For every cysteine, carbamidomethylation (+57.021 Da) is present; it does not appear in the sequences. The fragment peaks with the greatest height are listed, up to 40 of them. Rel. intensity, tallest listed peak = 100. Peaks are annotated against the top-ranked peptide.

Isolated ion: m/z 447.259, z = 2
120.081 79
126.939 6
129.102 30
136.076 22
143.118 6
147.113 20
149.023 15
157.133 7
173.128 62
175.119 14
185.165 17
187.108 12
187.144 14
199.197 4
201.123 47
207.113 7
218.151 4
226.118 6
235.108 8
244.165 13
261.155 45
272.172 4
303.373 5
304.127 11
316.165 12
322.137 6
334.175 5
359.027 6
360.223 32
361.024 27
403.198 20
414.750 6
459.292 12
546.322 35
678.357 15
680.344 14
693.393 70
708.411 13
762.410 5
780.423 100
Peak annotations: 780.423: y7+ | 120.081: F immonium | 693.393: y6+ | 173.128: a2+ | 201.123: b2+ | 261.155: y2+ | 546.322: y5+ | 360.223: y3+ | 129.102: y1-H2O+ | 147.113: y1+ | 316.165: internal-FSV-H2O | 187.108: internal-SV | 459.292: y4+ | 304.127: internal-SFS-H2O | 235.108: internal-SF | 207.113: internal-SF-CO | 322.137: internal-SFS | 334.175: internal-FSV | 762.410: y7-H2O+
Assignment: ISFSVVNK
Reliability: high
PTMs: none | Chemical formula: C41H68N10O12 | Share of listed intensity explained: 72% | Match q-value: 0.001 | Observed mass: 892.503 Da | Order not fixed by the main ion series: none

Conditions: The proteins underwent trypsin digestion. Fragmentation: HCD.